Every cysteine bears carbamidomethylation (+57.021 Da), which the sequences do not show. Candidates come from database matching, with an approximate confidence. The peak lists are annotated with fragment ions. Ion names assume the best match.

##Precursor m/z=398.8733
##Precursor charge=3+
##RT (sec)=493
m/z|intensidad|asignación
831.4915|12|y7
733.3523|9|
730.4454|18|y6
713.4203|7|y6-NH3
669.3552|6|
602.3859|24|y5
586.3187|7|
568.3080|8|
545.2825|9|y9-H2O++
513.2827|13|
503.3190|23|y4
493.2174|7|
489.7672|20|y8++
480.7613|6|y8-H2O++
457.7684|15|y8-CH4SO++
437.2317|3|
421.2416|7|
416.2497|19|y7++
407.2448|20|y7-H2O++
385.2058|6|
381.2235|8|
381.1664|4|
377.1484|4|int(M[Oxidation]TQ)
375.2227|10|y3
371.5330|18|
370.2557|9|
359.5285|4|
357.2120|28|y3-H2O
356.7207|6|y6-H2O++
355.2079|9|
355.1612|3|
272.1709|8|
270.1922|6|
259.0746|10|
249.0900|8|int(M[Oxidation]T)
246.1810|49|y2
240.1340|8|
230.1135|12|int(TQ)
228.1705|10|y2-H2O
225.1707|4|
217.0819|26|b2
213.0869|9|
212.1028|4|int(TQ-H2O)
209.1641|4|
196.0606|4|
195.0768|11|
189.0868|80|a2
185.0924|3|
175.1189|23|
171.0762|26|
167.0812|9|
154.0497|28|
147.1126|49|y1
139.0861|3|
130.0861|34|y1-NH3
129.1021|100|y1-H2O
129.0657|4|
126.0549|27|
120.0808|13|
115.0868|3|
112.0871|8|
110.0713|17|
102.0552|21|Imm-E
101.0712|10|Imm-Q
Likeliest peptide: SEM[Oxidation]TQVKEVK
Chance of being right: 99%
Modified residues: oxidation on M3
Mass error: +1.6 ppm
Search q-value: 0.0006
Source protein: Sulfite oxidase, mitochondrial (SUOX, P51687)
Residues: 270-279
Organism: Homo sapiens
Measured neutral mass: 1193.598 Da
Residues whose order the peaks leave open: S1-E2

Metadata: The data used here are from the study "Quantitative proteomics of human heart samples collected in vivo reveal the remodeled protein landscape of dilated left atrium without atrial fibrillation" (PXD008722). The material is from Homo sapiens. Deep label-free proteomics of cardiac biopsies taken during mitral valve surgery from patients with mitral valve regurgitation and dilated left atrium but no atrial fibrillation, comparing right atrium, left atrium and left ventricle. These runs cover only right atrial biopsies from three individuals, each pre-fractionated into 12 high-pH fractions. Recorded for this sample: material: right atrium biopsy; clinical group: mitral valve regurgitation; fraction: 11. Peptides were generated by digestion with trypsin. Setup: Q Exactive, HCD.